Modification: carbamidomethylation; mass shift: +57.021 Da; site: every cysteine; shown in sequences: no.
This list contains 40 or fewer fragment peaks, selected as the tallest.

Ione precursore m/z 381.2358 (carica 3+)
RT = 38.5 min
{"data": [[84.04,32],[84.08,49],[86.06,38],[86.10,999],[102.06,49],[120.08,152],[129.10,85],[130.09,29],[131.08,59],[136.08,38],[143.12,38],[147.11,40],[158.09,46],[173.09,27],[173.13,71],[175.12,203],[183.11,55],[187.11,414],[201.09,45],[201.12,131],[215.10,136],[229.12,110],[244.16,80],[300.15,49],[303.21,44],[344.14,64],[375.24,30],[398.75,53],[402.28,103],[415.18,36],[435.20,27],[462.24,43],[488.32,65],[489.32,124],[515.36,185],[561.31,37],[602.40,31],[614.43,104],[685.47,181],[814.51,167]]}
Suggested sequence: IDVEAVIVKR (confidence 99%)
Calculated mass: 1140.6867 Da; Error: -1.0 ppm; Share of listed intensity explained: 76%; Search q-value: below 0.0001; From protein: Biotin carboxylase (ACC2, B7GEB5); Location: 2095-2104; Measured neutral mass: 1140.686 Da
Peak annotations:
mz,ion
84.04,immonium E-H2O
84.08,immonium K-NH3
86.10,immonium L/I
102.06,immonium E
158.09,y1-NH3
173.09,int EA-CO
175.12,y1
187.11,int DV-CO
201.09,int EA
201.12,a2
215.10,int DV
229.12,b2
300.15,int VEA
303.21,y2
344.14,int DVE
375.24,p-H2O+++
398.75,y7-H2O++
402.28,y3
415.18,int DVEA
515.36,y4
614.43,y5
685.47,y6
814.51,y7

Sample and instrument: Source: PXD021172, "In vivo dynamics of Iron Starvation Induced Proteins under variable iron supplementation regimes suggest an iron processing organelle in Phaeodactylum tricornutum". In terms of species, the sample is from Phaeodactylum tricornutum. Experimental condition: material: cells. Digestion enzyme: trypsin. Instrument of acquisition: Q Exactive Plus.